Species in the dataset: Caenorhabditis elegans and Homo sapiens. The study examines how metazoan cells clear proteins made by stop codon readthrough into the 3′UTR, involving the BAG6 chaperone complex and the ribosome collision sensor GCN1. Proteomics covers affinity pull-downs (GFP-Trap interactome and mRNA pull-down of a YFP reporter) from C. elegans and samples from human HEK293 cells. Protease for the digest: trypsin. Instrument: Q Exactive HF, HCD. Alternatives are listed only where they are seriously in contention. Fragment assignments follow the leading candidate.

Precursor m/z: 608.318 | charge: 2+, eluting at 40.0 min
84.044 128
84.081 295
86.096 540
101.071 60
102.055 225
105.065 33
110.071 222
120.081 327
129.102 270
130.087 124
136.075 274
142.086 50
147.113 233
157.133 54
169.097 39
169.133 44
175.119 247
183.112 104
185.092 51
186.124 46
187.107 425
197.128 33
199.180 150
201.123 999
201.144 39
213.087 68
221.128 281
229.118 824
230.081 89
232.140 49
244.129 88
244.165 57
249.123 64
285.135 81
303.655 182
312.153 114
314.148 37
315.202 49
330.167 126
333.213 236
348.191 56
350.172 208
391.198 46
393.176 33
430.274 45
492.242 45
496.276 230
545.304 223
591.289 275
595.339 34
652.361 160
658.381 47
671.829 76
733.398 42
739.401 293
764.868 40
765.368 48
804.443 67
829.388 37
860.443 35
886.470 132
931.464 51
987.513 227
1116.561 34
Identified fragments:
147.113  y1
333.213  y2
496.276  y3
595.339  y4
652.361  y5
739.401  y6
886.470  y7
987.513  y8
1116.561  y9
229.118  b2
330.167  b3
129.102  y1-H2O
130.087  y1-NH3
315.202  y2-H2O
312.153  b3-H2O
201.123  a2
221.128  TF-CO internal
244.129  SGV internal
249.123  TF internal
350.172  YK(+58.01) internal
391.198  FSGV internal
393.176  TFSG internal
84.044  E-H2O immonium
84.081  K-NH3 immonium
102.055  E immonium
120.081  F immonium
136.075  Y immonium
ID: VETFSGVYK(+58.01)K
Chance of being right: 75%
Measured neutral mass: 1214.621 Da